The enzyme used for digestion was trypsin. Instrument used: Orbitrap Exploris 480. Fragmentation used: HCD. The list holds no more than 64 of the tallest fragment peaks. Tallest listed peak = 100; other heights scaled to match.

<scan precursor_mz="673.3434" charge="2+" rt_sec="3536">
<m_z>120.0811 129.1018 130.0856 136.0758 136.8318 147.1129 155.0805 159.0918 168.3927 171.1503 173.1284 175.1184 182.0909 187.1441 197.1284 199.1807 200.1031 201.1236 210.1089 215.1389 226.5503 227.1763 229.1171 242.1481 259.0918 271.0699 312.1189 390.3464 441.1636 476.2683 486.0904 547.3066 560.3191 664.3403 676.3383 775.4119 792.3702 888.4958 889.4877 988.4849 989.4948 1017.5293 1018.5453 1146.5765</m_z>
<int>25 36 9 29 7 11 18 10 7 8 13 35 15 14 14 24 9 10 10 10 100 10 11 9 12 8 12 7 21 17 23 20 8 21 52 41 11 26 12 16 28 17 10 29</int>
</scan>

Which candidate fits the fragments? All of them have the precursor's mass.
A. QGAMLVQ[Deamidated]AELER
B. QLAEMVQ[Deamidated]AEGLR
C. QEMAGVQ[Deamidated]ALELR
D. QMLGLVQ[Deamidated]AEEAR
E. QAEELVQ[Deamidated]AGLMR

Candidate E: QAEELVQ[Deamidated]AGLMR. b and y ions with a match: 1 for A, 2 for B, 1 for C, 1 for D and 9 for E.

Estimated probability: 99%
Fragment annotation:
175.12  y1
182.09  b2-H2O
200.10  b2
242.15  internal-AGL
312.12  b3-NH3
441.16  b4-NH3
476.27  y4
547.31  y5
664.34  precursor-H2O++
676.34  y6
775.41  y7
888.50  y8
1017.53  y9
1146.58  y10